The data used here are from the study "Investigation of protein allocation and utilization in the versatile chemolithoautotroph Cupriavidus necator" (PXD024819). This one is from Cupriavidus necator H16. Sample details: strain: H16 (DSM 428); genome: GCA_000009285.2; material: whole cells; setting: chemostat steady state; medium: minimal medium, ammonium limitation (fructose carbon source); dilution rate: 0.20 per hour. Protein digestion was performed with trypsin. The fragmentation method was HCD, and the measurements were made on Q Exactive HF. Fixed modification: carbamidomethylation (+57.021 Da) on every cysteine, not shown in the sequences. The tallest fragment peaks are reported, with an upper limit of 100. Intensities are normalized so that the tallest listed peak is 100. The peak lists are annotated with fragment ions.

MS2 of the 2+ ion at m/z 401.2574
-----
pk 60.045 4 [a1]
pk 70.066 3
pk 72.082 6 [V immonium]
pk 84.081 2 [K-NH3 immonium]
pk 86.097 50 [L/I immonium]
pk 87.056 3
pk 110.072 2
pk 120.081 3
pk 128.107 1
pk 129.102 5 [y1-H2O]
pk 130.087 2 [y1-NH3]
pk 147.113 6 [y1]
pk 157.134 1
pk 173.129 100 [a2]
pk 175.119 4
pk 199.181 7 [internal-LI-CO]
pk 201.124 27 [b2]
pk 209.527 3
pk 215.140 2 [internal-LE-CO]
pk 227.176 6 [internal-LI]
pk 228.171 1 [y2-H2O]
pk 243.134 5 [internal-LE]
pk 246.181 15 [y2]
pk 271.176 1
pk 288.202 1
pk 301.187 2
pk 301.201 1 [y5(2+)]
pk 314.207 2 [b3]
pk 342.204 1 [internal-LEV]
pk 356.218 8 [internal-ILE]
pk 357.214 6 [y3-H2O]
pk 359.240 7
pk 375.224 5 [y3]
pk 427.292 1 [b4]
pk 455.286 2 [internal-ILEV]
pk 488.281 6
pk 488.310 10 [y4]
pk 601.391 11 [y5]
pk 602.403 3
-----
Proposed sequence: SLILEVK (98%)
Formula: C37H68N8O11 | Theoretical neutral mass: 800.5008 Da | Organism: Cupriavidus necator | Precursor neutral mass: 800.500 Da | Residues the ladder does not order: S1-L2